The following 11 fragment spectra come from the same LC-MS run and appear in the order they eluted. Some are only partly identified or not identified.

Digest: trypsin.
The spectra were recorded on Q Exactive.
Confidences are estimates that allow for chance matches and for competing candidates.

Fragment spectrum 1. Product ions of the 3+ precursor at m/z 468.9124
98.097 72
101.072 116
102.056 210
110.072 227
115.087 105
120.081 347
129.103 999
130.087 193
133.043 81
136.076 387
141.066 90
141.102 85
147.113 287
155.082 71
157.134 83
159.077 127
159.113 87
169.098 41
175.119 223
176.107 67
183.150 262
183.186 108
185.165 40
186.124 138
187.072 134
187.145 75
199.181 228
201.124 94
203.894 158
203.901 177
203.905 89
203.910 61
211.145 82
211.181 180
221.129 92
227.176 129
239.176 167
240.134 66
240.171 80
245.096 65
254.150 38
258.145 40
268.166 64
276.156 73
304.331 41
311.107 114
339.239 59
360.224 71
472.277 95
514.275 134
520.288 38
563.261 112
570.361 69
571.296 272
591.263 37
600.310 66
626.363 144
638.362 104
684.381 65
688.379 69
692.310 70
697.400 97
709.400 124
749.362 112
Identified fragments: 147.113 [y1]; 276.156 [y2]; 591.263 [y5]; 692.310 [y6]; 472.277 [b4]; 129.103 [y1-H2O]; 130.087 [y1-NH3]; 258.145 [y2-H2O]; 101.072 [immonium Q]; 102.056 [immonium E]
Interpretation: KLETLQTEDAEK, probability 0.90
Precursor mass error: +0.7 ppm

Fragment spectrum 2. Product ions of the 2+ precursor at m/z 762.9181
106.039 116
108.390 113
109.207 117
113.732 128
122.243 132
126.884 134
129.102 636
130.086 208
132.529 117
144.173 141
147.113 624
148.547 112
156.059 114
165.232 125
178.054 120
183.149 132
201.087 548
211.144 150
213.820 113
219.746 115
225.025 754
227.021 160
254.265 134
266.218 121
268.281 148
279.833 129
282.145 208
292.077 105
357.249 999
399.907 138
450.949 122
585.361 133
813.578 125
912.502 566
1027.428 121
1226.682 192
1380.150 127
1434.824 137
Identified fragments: 147.113 [y1]; 357.249 [y3]; 585.361 [y5]; 912.502 [y8]; 201.087 [b2]; 129.102 [y1-H2O]; 130.086 [y1-NH3]; 282.145 [b3-H2O]
Interpretation: EAVGQKPETVEPIK, probability 0.90
Precursor mass error: +1.4 ppm

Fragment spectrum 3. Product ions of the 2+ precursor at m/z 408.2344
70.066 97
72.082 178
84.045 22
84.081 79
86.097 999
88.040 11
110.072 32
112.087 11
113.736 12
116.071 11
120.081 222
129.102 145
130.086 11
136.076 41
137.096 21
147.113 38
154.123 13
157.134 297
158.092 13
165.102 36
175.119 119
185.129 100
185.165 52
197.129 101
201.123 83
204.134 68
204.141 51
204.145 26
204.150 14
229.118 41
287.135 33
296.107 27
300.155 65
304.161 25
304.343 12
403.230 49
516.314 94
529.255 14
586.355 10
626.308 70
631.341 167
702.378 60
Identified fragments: 175.119 [y1]; 304.161 [y2]; 403.230 [y3]; 516.314 [y4]; 631.341 [y5]; 702.378 [y6]; 185.129 [b2]; 300.155 [b3]; 158.092 [y1-NH3]; 287.135 [y2-NH3]; 157.134 [a2]; 201.123 [int DL-CO]; 229.118 [int DL]; 72.082 [immonium V]; 84.045 [immonium E-H2O]; 86.097 [immonium L/I]; 88.040 [immonium D]; 112.087 [immonium R-NH3]
Interpretation: LADLVER, probability 0.95
Precursor mass error: -0.8 ppm

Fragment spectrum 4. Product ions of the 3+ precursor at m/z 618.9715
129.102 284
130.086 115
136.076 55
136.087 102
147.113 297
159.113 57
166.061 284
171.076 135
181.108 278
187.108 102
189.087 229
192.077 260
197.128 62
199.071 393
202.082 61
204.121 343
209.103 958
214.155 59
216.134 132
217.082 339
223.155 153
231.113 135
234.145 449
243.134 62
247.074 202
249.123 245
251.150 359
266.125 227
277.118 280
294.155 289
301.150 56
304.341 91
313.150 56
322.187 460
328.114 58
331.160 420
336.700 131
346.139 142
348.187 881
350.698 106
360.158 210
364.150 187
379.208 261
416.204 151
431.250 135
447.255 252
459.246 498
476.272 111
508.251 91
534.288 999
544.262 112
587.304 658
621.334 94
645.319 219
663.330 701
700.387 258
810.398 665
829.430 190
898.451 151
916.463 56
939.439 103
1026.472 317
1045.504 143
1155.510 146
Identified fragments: -
Interpretation: no reliable match

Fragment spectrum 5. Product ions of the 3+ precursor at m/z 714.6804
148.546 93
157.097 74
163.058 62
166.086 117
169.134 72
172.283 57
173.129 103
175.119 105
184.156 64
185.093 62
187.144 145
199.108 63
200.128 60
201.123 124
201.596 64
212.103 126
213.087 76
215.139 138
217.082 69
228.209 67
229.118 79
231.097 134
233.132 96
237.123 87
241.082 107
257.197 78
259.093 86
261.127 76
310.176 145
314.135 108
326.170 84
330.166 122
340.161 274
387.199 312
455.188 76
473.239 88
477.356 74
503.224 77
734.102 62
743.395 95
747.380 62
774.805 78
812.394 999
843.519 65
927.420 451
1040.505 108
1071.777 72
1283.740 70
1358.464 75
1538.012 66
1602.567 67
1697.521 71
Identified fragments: 310.176 [y2]; 473.239 [y3]; 237.123 [y3^2]; 812.394 [y6]; 927.420 [y7]; 1040.505 [y8]; 257.197 [b2]; 743.395 [b6]; 326.170 [int LDP]; 330.166 [int TLD]; 340.161 [int PNQ]; 455.188 [int DPNQ]; 503.224 [int PNQY]
Interpretation: KKDELEEETLDPNQYYK, probability 0.90
Precursor mass error: +1.4 ppm

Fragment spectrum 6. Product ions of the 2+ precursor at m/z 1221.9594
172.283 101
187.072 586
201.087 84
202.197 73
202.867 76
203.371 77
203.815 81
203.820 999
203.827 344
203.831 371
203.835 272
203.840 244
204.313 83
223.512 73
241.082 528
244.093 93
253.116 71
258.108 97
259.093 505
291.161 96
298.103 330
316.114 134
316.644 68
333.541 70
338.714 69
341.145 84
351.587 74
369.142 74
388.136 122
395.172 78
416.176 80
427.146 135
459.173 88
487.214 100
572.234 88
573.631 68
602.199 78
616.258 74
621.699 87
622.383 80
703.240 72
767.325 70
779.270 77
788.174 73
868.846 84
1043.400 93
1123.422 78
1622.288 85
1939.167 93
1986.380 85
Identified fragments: -
Interpretation: unassigned

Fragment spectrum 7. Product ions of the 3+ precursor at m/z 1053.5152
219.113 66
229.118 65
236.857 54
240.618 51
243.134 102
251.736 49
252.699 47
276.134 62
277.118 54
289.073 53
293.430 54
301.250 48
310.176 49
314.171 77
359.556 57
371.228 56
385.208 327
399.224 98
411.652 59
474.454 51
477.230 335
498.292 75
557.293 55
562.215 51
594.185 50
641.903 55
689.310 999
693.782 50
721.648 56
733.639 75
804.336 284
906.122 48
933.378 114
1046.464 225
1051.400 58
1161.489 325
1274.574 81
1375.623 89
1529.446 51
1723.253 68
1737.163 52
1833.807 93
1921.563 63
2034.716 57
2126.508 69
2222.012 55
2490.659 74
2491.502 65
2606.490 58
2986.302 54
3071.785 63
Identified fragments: 477.230 [y5]; 689.310 [y7]; 804.336 [y8]; 933.378 [y9]; 1046.464 [y10]; 1161.489 [y11]; 1274.574 [y12]; 1375.623 [y13]; 1833.807 [y17]; 385.208 [b4]; 498.292 [b5]; 229.118 [int DL]; 243.134 [int LE]; 314.171 [int VVD]; 371.228 [int IEK]
Interpretation: AVVDLSQLEIEKPTEMTLDLEDPDGGSEK, probability 0.90
Precursor mass error: +0.4 ppm

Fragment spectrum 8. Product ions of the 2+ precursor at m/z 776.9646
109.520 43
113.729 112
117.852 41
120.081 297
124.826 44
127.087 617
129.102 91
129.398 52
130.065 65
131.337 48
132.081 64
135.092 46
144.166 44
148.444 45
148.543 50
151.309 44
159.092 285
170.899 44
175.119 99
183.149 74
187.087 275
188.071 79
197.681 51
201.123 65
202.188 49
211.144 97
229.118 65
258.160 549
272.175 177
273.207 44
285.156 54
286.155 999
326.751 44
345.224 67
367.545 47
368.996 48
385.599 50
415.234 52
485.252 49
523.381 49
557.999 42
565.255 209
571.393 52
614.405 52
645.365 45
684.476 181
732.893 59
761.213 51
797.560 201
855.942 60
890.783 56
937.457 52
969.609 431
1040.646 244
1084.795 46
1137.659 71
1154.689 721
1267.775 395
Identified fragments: 175.119 [y1]; 345.224 [y3]; 571.393 [y5]; 684.476 [y6]; 797.560 [y7]; 969.609 [y9]; 1040.646 [y10]; 1154.689 [y11]; 1267.775 [y12]; 286.155 [b2]; 1137.659 [y11-NH3]; 258.160 [a2]; 201.123 [int DI-CO]; 229.118 [int DI]; 485.252 [int WINA]; 159.092 [immonium W]
Interpretation: VWINAGDIILLGLR, probability 0.99
Precursor mass error: +0.6 ppm

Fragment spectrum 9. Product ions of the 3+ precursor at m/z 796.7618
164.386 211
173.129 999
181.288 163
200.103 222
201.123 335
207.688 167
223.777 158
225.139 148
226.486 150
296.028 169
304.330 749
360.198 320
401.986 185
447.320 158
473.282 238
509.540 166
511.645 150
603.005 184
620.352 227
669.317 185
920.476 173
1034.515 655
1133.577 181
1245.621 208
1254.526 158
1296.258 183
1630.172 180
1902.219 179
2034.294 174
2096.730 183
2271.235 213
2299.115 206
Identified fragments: 360.198 [y3]; 473.282 [y4]; 620.352 [y5]; 920.476 [y7]; 1034.515 [y8]; 1133.577 [y9]; 201.123 [b2]; 669.317 [b7-H2O]; 173.129 [a2]; 200.103 [int AQ]
Interpretation: SLAQETGLTILQVNNWFINAR, probability 0.90
Precursor mass error: +1.6 ppm

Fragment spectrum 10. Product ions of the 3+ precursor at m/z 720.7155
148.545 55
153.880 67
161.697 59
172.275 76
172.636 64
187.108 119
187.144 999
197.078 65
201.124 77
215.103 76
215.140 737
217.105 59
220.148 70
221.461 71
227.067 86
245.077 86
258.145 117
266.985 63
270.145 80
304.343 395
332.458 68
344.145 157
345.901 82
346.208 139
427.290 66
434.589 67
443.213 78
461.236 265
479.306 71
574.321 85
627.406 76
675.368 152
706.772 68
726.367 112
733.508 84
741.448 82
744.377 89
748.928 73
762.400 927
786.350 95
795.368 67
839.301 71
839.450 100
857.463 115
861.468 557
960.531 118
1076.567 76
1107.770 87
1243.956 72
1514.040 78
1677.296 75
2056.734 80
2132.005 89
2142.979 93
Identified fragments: 346.208 [y3]; 461.236 [y4]; 574.321 [y5]; 675.368 [y6]; 762.400 [y7]; 861.468 [y8]; 960.531 [y9]; 215.140 [b2]; 744.377 [b7]; 857.463 [b8]; 258.145 [y2-NH3]; 726.367 [b7-H2O]; 839.450 [b8-H2O]; 187.144 [a2]; 187.108 [int SV]; 201.124 [int LS]; 215.103 [int VD]; 227.067 [int ED-H2O]; 245.077 [int ED]; 344.145 [int DDL]; 443.213 [int VDDL]
Interpretation: TLLSVDDLVEDVVSTLDAQK, probability 0.99
Precursor mass error: +1.7 ppm

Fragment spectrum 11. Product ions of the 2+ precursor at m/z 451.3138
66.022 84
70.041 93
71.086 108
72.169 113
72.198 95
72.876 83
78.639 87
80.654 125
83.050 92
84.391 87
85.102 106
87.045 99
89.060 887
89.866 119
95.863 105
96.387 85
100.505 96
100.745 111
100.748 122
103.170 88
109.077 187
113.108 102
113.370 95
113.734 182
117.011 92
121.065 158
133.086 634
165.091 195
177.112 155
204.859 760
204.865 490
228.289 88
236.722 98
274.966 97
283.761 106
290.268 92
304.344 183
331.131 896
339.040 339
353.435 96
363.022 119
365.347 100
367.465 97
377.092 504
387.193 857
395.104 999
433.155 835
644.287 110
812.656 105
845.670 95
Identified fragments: -
Interpretation: unidentified